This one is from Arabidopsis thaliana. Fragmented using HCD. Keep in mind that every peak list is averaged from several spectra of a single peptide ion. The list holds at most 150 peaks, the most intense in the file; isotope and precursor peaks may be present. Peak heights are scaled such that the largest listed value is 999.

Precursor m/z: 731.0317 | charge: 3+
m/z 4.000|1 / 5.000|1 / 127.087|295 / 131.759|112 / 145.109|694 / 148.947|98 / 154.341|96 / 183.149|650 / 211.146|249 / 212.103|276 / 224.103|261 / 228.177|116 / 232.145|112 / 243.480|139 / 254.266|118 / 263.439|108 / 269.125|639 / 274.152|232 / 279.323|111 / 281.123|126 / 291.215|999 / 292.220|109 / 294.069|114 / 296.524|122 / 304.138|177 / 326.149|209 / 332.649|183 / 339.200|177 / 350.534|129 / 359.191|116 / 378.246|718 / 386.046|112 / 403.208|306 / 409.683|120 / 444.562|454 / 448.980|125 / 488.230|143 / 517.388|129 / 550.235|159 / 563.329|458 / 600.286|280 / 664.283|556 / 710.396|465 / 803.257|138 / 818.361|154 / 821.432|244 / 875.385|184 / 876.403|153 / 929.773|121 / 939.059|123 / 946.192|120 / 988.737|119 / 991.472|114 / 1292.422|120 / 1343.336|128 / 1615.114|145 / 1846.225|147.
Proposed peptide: (itraq4)-SGGGM(ox)GGPGGPGNPLQFGQSK(itraq4)
Confidence in the match: very high, 99%
Lower-ranked matches: n/a
Modified residues: an iTRAQ 4-plex tag on the N-terminus, oxidation on M5 and an iTRAQ 4-plex tag on K21
Formula: C87[13C]6H147N27[15N]2O30S
Calculated monoisotopic mass: 2190.0731 Da
Bonds covered: 10 of 20
Protein match: ATP-dependent zinc metalloprotease FTSH 2, chloroplastic (FTSH2, O80860)
Location: 193-213
Species: Arabidopsis thaliana
Order taken from the database: P8-G9, P11-Q16, G18-Q19
Marked peaks: 145.109 tag ion | 212.103 internal GGP | 232.145 b1 | 269.125 internal PGN | 291.215 y1 | 292.220 y1 iso1 | 326.149 internal GPGN | 339.200 internal PLQ | 378.246 y2 | 403.208 b4 | 550.235 b5 | 563.329 y4 | 600.286 b7-64 | 664.283 b7 | 710.396 y5 | 818.361 b9 | 821.432 y16^2 | 875.385 b10 | 876.403 b10 iso1